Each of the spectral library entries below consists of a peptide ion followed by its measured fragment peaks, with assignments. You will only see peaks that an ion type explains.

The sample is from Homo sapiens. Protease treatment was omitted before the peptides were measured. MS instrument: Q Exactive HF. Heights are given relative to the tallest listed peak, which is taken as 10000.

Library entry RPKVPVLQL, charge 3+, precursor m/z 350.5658
84.045 = 884 imm. Q-NH3
84.082 = 260 imm. K-NH3
86.097 = 10000 imm. L/I
101.072 = 228 imm. Q
132.102 = 3621 y(1)
243.135 = 303 y(2)-NH3
254.161 = 252 b(2)
339.227 = 1213 b(6) 2+
395.768 = 443 b(7) 2+
481.325 = 310 b(4)
Assignment confidence: 98%

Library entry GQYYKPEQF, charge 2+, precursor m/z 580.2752
84.045 = 998 imm. E-H2O
84.082 = 718 imm. K-NH3
101.071 = 604 imm. Q
120.081 = 2537 imm. F
136.076 = 4348 imm. Y
158.093 = 478 a(2)
166.087 = 3257 y(1)
169.061 = 5850 b(2)-NH3
186.088 = 10000 b(2)
199.108 = 1304 int. PE-CO
226.155 = 459 int. KP
227.103 = 989 int. PE
276.135 = 1477 y(2)-H2O
277.119 = 1499 y(2)-NH3
292.166 = 926 int. YK
294.145 = 1853 y(2)
332.124 = 434 b(3)-NH3
349.151 = 2078 b(3)
355.161 = 2869 int. PEQ
423.188 = 197 y(3)
455.230 = 352 int. YYK
483.257 = 843 int. KPEQ
502.230 = 497 y(4)-H2O
503.214 = 1815 y(4)-NH3
520.241 = 7798 y(4)
542.760 = 232 y(8)-H2O 2+
631.310 = 894 y(5)-NH3
648.336 = 3303 y(5)
811.400 = 2290 y(6)
866.407 = 275 b(7)
957.434 = 288 y(7)-NH3
974.464 = 3125 y(7)
977.439 = 229 b(8)-NH3
994.461 = 630 b(8)
Assignment confidence: 99%

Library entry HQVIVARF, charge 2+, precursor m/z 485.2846
72.082 = 1955 imm. V
84.045 = 349 imm. Q-NH3
86.097 = 7696 imm. L/I
101.072 = 820 imm. Q
110.072 = 10000 imm. H
120.081 = 975 imm. F
249.099 = 1941 b(2)-NH3
266.125 = 3405 b(2)
305.162 = 356 y(2)-NH3
347.183 = 776 b(3)-H2O
365.196 = 732 b(3)
393.224 = 763 y(3)
492.293 = 1263 y(4)
605.379 = 3058 y(5)
704.447 = 8074 y(6)
787.458 = 1865 b(7)-NH3
832.506 = 6041 y(7)
969.559 = 7794 p
Assignment confidence: 99%

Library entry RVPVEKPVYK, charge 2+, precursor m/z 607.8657
84.082 = 892 imm. K-NH3
129.103 = 2123 y(1)-H2O
130.087 = 540 y(1)-NH3
136.076 = 282 imm. Y
147.113 = 1022 y(1)
228.183 = 169 a(2)
256.177 = 320 b(2)
292.167 = 171 y(2)-H2O
310.176 = 2019 y(2)
403.748 = 351 b(7) 2+
452.297 = 380 b(4)
453.284 = 222 b(8) 2+
506.298 = 769 y(4)
581.341 = 1267 b(5)
709.440 = 1749 b(6)
877.562 = 2228 a(8)
905.557 = 1716 b(8)
959.559 = 244 y(8)
1040.629 = 1539 a(9)
1068.616 = 865 b(9)
1214.728 = 10000 p
Assignment confidence: 99%

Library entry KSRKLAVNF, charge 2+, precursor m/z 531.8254
84.081 = 3093 imm. K-NH3
86.097 = 1193 imm. L/I
87.056 = 432 imm. N
120.081 = 2798 imm. F
166.086 = 1729 y(1)
263.102 = 2145 y(2)-NH3
280.129 = 1935 y(2)
383.260 = 525 b(7)-H2O 2+
383.751 = 806 b(7)-NH3 2+
522.818 = 403 p-H2O 2+
585.421 = 266 a(5)
613.413 = 668 b(5)
656.453 = 292 a(6)
684.451 = 2988 b(6)
755.524 = 6470 a(7)
766.488 = 268 b(7)-NH3
783.520 = 10000 b(7)
897.557 = 6646 b(8)
934.544 = 806 y(8)
1062.641 = 7905 p
Assignment confidence: 99%